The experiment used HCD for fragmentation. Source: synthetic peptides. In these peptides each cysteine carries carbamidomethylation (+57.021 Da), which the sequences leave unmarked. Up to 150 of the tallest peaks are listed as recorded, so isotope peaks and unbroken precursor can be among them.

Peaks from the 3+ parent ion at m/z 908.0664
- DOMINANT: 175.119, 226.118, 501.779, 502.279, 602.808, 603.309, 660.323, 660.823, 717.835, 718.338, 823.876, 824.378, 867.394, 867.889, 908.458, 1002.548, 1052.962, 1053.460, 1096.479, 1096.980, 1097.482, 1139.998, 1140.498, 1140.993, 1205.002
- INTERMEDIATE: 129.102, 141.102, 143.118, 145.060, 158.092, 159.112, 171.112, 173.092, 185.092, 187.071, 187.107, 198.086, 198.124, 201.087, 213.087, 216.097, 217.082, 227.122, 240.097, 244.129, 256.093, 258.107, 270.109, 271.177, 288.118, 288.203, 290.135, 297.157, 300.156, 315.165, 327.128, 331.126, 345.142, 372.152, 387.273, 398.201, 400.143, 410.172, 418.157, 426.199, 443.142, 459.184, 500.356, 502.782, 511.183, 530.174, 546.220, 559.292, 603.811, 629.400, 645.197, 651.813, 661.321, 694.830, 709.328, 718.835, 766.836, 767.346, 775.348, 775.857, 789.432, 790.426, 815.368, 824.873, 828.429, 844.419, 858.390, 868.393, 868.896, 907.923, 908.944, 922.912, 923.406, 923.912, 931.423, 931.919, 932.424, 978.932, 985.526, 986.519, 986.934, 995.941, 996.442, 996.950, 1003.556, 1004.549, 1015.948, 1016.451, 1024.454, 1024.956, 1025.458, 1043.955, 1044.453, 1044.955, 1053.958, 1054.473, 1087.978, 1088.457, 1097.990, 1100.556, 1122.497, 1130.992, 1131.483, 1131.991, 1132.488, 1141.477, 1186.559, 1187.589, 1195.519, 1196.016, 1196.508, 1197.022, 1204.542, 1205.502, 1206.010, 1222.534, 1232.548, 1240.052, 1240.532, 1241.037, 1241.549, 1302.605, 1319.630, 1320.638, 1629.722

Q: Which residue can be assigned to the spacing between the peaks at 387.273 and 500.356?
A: gap=113.083; residue=leucine or isoleucine (L/I); residue mass=113.084

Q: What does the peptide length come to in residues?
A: Residues: 26.

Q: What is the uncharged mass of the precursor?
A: By the relation M = (m/z − 1.00728) × 3, M is 2721.177 Da.

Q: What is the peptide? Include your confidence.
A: GSVAESSGGEQSPDDDSDGRCELVLR
ID confidence: 99%

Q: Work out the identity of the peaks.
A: 175.119: y1, 288.203: y2, 387.273: y3, 500.356: y4, 629.400: y5, 789.432: y6, 1002.548: y8, 501.779: y8++, 559.292: y9++, 602.808: y10++, 1319.630: y11, 660.323: y11++, 717.835: y12++, 775.348: y13++, 823.876: y14++, 867.394: y15++, 931.423: y16++, 995.941: y17++, 1024.454: y18++, 1052.962: y19++, 1096.479: y20++, 1139.998: y21++, 145.060: b2, 244.129: b3, 315.165: b4, 158.092: y1-NH3, 271.177: y2-NH3, 985.526: y8-NH3, 1100.556: y9-NH3, 1187.589: y10-NH3, 1302.605: y11-NH3, 651.813: y11-NH3++, 709.328: y12-NH3++, 766.836: y13-NH3++, 1629.722: y14-NH3, 815.368: y14-NH3++, 858.390: y15-H2O++, 922.912: y16-NH3++, 986.934: y17-H2O++, 1015.948: y18-NH3++, 1043.955: y19-H2O++, 1130.992: y21-H2O++, 1195.519: y22-H2O++, 226.118: b3-H2O, 297.157: b4-H2O, 426.199: b5-H2O, 143.118: VA-CO internal, 159.112: SV-CO internal, 171.112: VA internal, 173.092: AE-CO internal, 185.092: SP internal, 187.071: GE internal, 187.107: SV internal, 198.086: QS-H2O internal, 201.087: AE internal, 213.087: PD internal, 216.097: QS internal, 217.082: ES internal, 240.097: EQ-H2O internal, 258.107: EQ internal, 270.109: AES-H2O internal, 288.118: AES internal, 300.156: VAE internal, 327.128: EQS-H2O internal, 331.126: SGGE internal, 345.142: EQS internal, 372.152: GGEQ internal, 443.142: PDDD internal, 530.174: PDDDS internal, 645.197: PDDDSD internal, 227.122: b3-H2O iso1, 502.279: y8++ iso1, 502.782: y8++ iso2, 603.309: y10++ iso1, 603.811: y10++ iso2, 660.823: y11++ iso1, 661.321: y11++ iso2, 718.338: y12++ iso1, 718.835: y12++ iso2, 775.857: y13++ iso1, 824.378: y14++ iso1, 824.873: y14++ iso2, 867.889: y15++ iso1, 868.393: y15++ iso2, 868.896: y15++ iso3, 923.406: y16-NH3++ iso1, 923.912: y16-NH3++ iso2, 931.919: y16++ iso1, 932.424: y16++ iso2, 996.442: y17++ iso1, 996.950: y17++ iso2, 1003.556: y8 iso1, 1016.451: y18-NH3++ iso1, 1024.956: y18++ iso1, 1025.458: y18++ iso2, 1044.453: y19-H2O++ iso1, 1044.955: y19-H2O++ iso2, 1053.460: y19++ iso1, 1053.958: y19++ iso2, 1096.980: y20++ iso1, 1097.482: y20++ iso2, 1097.990: y20++ iso3, 1140.498: y21++ iso1, 1140.993: y21++ iso2, 1196.016: y22-H2O++ iso1, 1196.508: y22-H2O++ iso2, 1320.638: y11 iso1

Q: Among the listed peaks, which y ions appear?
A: y1, y2, y3, y4, y5, y6, y8, y9, y10, y11, y12, y13, y14, y15, y16, y17, y18, y19, y20 and y21.